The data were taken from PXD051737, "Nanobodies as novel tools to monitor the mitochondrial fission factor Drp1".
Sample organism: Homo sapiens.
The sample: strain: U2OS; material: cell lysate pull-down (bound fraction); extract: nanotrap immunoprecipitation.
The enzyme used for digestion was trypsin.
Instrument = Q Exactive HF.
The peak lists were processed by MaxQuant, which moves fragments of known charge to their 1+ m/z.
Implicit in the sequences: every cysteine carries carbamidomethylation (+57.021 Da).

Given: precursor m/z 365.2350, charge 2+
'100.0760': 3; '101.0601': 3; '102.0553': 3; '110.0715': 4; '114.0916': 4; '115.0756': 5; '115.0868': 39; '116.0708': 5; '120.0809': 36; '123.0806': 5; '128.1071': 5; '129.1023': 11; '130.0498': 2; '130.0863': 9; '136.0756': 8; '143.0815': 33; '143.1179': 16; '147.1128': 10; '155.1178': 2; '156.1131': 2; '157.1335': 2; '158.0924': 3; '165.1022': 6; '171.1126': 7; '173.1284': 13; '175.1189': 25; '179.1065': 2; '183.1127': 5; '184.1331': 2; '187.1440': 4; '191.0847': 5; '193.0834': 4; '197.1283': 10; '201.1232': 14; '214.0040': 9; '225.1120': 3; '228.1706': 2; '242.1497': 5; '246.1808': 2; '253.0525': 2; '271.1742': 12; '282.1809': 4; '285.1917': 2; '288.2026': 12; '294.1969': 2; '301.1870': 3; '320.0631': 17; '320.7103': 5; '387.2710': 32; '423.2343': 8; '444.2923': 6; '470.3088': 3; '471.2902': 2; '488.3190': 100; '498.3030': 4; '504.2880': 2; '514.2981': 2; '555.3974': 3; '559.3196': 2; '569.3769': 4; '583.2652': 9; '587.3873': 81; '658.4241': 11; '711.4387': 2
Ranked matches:
1) AAVTVLR: 99%
Modified residues: none; Chemical formula: C32H60N10O9; Theoretical neutral mass: 728.4545 Da; Mass error: +1.3 ppm; Bonds covered: 6 of 6; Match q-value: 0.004; Precursor neutral mass: 728.455 Da
Fragment matches: a2+ (115.0868), b2+ (143.0815), int AV-CO (143.1179), y1-NH3+ (158.0924), int AV (171.1126), int VT-CO (173.1284), y1+ (175.1189), int VT-H2O (183.1127), int VT (201.1232), b3+ (242.1497), y2-NH3+ (271.1742), y5-H2O++ (285.1917), y2+ (288.2026), y5++ (294.1969), y6-H2O++ (320.7103), y3+ (387.2710), y4-H2O+ (470.3088), y4-NH3+ (471.2902), y4+ (488.3190), y5-H2O+ (569.3769), y5+ (587.3873), y6+ (658.4241)